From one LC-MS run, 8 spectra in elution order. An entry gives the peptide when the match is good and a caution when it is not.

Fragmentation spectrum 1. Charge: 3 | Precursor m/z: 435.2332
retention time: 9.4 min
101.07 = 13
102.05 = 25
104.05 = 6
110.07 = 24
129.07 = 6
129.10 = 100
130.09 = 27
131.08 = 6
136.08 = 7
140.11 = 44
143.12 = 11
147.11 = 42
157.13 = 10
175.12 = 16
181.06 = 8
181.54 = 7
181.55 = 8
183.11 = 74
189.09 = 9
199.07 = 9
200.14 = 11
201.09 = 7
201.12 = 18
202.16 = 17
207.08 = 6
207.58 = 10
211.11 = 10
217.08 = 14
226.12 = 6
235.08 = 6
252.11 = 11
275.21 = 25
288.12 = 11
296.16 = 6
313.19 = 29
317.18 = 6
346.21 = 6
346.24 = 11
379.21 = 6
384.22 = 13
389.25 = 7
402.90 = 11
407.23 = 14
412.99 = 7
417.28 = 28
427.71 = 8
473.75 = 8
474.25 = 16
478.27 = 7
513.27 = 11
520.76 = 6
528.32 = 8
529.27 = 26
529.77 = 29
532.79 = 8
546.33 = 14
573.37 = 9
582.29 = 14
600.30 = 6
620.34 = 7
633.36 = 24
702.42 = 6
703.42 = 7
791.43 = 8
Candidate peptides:
* K(prop)QAESASEAAKK: weak
* (prop)-KQAESASEAAKK: weak
Precursor neutral mass: 1302.678 Da
Interpreted peaks for the first candidate:
129.10: y1-H2O
147.11: y1
313.19: b2
417.28: y4
130.09: y1-NH3
275.21: y2
102.05: imm. E
633.36: y6
546.33: y5
582.29: b5-H2O
101.07: imm. Q
384.22: b3
346.24: y3
513.27: b4
288.12: int AES
157.13: a1
528.32: y5-H2O
791.43: y8
600.30: b5
296.16: b2-NH3
317.18: y6++

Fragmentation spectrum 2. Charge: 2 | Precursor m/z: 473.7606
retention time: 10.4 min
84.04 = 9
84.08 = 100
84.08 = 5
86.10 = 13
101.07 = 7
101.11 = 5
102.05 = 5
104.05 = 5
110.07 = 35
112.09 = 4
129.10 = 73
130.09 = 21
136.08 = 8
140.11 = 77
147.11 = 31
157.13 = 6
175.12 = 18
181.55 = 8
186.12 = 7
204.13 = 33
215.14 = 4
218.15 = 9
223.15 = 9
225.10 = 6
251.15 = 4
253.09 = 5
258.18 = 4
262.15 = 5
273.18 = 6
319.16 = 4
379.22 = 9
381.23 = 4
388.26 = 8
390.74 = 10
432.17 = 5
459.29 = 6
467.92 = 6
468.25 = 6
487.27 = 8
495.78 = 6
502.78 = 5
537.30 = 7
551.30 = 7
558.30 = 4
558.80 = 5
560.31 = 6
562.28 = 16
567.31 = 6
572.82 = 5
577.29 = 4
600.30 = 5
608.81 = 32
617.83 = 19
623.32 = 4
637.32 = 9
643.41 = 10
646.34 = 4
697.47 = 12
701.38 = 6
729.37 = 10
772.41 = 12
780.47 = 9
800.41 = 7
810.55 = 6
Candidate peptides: no peptide assigned
Precursor neutral mass: 945.507 Da

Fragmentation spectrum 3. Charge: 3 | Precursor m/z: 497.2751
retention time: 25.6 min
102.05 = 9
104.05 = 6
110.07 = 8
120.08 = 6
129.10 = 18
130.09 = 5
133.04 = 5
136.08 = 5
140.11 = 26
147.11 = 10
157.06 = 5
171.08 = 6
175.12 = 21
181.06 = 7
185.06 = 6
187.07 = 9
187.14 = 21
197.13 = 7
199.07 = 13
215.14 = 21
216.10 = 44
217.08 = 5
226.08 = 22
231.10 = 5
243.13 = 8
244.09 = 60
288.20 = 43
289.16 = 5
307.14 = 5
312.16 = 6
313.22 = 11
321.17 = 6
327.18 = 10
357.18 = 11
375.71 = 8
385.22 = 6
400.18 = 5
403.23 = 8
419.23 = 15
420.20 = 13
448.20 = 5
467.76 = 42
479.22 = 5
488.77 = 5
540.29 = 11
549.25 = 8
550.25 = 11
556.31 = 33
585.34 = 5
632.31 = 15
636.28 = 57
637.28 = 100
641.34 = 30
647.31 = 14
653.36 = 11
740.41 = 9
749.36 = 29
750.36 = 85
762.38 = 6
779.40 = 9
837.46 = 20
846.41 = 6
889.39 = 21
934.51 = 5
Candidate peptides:
* KK(prop)QDPPVTHDLR: weak
* K(prop)KQDPPVTHDLR: very weak
Precursor neutral mass: 1488.803 Da
Interpreted peaks for the first candidate:
288.20: y2
467.76: y8++
556.31: b4
641.34: y5
175.12: y1
837.46: y7
419.23: y7++
647.31: int PPVTHD
653.36: b5
540.29: y4
313.22: b2
327.18: b5++
740.41: y6
403.23: y3
375.71: b6++
110.07: imm. H
385.22: y3-H2O
321.17: y5++
934.51: y8

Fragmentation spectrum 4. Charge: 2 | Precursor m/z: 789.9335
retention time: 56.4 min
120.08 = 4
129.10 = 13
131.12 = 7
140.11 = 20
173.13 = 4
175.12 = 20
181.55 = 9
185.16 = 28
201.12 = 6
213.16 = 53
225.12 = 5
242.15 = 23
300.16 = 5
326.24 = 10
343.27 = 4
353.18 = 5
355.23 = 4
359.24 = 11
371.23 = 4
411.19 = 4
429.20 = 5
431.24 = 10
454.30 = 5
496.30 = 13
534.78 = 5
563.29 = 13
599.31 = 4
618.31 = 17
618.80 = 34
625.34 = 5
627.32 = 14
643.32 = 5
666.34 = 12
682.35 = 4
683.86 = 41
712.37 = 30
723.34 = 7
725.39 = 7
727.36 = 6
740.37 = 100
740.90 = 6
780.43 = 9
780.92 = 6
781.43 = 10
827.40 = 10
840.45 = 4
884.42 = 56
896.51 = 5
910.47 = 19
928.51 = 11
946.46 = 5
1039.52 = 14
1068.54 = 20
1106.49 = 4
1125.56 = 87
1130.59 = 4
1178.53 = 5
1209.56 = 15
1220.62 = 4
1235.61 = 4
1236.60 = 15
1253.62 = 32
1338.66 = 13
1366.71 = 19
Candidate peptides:
* VLLQGK(prop)GDSEHK(prop)R: strong
PTMs: propionylation on K6 and propionylation on K12
Precursor mass error: -0.1 ppm
Precursor neutral mass: 1577.852 Da
Order not shown by the fragments: V1-L2
Interpreted peaks:
1125.56: y9
884.42: y7
213.16: b2
683.86: y11++
618.80: y10-NH3++
1253.62: y10
712.37: y5
185.16: a2
242.15: int LQ
1068.54: y8
175.12: y1
1366.71: y11
618.31: y10-H2O++
1236.60: y10-NH3
627.32: y10++
496.30: y3
563.29: y9++
359.24: y2
827.40: y6
781.43: precursor-NH3++
326.24: b3
780.92: precursor-H2O++
534.78: y8++
625.34: y4
454.30: b4
355.23: int LLQ
1220.62: b11
1235.61: y10-H2O

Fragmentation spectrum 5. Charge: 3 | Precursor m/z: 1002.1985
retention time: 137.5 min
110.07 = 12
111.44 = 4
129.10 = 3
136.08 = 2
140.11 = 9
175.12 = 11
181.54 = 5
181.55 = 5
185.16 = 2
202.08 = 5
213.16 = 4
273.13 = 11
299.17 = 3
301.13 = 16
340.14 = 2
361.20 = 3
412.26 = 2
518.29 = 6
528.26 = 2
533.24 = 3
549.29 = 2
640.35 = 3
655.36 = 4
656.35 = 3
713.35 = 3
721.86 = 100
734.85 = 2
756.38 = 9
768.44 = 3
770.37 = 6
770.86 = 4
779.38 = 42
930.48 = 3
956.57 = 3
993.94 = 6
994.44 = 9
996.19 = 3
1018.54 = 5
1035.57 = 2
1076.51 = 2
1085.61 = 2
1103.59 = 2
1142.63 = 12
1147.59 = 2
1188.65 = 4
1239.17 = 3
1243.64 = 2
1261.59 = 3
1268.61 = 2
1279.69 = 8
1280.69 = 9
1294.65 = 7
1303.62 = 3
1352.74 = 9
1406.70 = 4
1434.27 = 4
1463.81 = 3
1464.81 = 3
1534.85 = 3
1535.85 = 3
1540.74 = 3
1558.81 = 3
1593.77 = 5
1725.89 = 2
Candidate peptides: unknown
Precursor neutral mass: 3003.574 Da

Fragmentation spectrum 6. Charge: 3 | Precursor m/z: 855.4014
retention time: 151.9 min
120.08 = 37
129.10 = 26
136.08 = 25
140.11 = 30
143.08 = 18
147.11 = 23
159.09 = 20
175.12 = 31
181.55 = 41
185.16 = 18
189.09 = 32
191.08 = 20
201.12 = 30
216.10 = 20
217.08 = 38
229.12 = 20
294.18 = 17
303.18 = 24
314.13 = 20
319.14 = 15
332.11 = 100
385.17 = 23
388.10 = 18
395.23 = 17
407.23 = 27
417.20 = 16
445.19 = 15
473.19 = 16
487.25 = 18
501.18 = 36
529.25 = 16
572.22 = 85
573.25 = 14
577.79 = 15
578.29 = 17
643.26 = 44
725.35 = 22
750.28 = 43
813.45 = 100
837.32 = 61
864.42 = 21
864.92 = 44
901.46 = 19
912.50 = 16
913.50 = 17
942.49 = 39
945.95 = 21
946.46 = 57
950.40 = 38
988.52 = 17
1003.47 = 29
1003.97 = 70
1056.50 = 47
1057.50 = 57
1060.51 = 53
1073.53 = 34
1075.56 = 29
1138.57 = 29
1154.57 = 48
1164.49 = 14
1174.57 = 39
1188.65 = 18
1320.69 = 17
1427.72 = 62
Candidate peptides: no peptide assigned
Precursor neutral mass: 2563.182 Da

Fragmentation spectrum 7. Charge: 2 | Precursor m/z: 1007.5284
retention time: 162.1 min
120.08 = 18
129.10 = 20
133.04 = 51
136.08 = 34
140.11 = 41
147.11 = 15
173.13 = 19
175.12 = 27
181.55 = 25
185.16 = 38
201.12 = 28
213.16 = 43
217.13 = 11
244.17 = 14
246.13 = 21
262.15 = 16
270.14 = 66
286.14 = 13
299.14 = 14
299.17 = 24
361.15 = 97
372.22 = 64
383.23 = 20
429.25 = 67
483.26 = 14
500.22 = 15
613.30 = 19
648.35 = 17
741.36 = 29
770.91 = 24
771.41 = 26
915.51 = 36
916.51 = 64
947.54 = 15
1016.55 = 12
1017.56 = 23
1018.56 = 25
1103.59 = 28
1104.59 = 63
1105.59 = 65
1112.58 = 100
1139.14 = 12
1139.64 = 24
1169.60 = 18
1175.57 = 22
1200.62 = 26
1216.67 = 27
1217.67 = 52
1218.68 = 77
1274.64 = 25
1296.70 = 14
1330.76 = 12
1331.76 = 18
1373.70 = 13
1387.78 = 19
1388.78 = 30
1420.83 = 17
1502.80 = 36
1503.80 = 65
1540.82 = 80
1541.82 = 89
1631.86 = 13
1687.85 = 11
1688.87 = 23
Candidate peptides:
* SLC(cam)IPFK(prop)PLC(cam)ELQPGAK: weak
Precursor neutral mass: 2013.042 Da
Interpreted peaks:
1112.58: y10
361.15: b3
1541.82: y13 isotope
1540.82: y13
429.25: int PFK(prop)
372.22: y4
133.04: imm. C(cam)
741.36: int PLC(cam)ELQ
201.12: b2
771.41: y13++ isotope
770.91: y13++
129.10: y1-H2O
173.13: a2
613.30: int PLC(cam)EL
120.08: imm. F
500.22: int PLC(cam)E
147.11: y1
1296.70: y11
483.26: y5-NH3

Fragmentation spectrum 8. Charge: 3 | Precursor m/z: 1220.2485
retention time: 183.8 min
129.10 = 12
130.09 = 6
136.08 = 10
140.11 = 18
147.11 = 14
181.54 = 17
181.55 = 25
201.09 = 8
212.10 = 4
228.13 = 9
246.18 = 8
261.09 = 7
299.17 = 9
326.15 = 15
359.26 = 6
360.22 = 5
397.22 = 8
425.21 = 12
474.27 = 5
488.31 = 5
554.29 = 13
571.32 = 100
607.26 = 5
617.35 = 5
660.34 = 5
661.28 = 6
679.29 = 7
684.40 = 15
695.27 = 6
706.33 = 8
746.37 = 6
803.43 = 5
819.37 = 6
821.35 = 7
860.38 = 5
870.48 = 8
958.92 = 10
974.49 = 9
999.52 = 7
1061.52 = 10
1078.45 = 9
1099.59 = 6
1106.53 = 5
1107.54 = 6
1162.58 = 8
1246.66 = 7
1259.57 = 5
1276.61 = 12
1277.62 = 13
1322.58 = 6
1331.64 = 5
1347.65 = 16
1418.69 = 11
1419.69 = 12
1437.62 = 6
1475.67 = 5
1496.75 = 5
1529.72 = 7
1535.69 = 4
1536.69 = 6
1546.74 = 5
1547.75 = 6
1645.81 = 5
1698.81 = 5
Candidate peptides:
* MSMKEVDEQMLN(deam)VQNK(prop)NSSYFVEWIPNNVK: very weak
* MSMKEVDEQMLNVQNK(prop)N(deam)SSYFVEWIPNNVK: very weak
* MSMKEVDEQMLNVQN(deam)K(prop)NSSYFVEWIPNNVK: very weak
* MSMKEVDEQMLNVQNK(prop)NSSYFVEWIPNNVK as its M+1 isotope: very weak
Precursor neutral mass: 3657.724 Da
Interpreted peaks for the first candidate:
571.32: y5
326.15: int PNN
684.40: y6
147.11: y1
554.29: y5-NH3
425.21: int PNNV
1419.69: y23++
129.10: y1-H2O
136.08: imm. Y
228.13: int VQ
1078.45: b9
299.17: int NK(prop)
246.18: y2
870.48: y7
706.33: b6
821.35: b7
999.52: y8
1322.58: b11
1536.69: b13
130.09: y1-NH3
360.22: y3
607.26: b5
474.27: y4
1535.69: b25-H2O++
212.10: int PN

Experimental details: The study's record names Escherichia coli and Homo sapiens. Sample details: strain: A549; material: cells; treatment: no fixation; dose: 1 mM labeling reagent; time: 30 min labeling; medium: Ham's F-12K with 10% FBS. The protease used was trypsin. The peptide ions were fragmented by HCD; the mass spectrometer was Orbitrap Eclipse.